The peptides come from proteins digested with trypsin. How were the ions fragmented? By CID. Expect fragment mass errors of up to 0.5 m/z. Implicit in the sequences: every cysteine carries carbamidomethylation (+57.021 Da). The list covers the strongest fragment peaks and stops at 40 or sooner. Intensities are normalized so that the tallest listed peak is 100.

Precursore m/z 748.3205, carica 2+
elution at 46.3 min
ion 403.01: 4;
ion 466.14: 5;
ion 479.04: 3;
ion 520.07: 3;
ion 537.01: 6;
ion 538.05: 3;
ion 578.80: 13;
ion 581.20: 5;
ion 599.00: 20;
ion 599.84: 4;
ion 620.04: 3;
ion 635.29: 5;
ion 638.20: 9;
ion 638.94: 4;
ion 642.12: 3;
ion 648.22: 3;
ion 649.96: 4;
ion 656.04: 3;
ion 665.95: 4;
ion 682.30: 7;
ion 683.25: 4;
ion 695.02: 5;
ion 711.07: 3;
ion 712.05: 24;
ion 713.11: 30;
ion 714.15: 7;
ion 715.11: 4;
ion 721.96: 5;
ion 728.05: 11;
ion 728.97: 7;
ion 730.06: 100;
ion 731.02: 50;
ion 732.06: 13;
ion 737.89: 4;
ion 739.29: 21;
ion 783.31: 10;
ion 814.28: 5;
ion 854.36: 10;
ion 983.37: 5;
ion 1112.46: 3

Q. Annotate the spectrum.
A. y4+ at 466.14, y5+ +D at 581.20, y6+ +T at 682.30, y7+ +T at 783.31, y8+ +A at 854.36, y9+ +E at 983.37, y10+ +E at 1112.46, y11++ +Y at 638.20, b5+ at 642.12, b6+ +A at 713.11, b7+ +T at 814.28, prec-H2O++ at 739.29, y6+ M+1 at 683.25, b6+ M+1 at 714.15

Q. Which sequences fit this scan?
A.
- GYYEEATTDSFGR 0.99